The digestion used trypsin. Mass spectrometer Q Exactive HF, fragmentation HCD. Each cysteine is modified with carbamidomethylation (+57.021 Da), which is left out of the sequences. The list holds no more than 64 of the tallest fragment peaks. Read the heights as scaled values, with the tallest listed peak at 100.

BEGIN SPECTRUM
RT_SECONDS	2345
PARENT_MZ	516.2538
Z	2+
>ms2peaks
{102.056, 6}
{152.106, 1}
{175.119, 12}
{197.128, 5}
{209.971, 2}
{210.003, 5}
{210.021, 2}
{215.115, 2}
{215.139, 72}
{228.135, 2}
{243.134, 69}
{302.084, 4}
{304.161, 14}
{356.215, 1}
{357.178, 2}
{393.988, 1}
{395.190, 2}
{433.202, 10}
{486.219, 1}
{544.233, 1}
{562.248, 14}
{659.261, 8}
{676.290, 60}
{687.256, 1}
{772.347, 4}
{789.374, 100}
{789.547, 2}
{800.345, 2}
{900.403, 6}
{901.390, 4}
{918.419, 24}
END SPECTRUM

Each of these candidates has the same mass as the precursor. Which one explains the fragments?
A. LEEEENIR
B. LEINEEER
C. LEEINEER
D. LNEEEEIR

LEINEEER, listed as B.

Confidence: 0.99
Interpreted peaks:
ion	m/z
E immonium	102.056
y1	175.119
a2	215.139
int. IN	228.135
b2	243.134
y2	304.161
b3	356.215
int. EIN	357.178
y6(2+)	395.190
y3	433.202
int. EINE	486.219
y4-H2O	544.233
y4	562.248
y5-NH3	659.261
y5	676.290
y6-NH3	772.347
y6	789.374
y7-H2O	900.403
y7-NH3	901.390
y7	918.419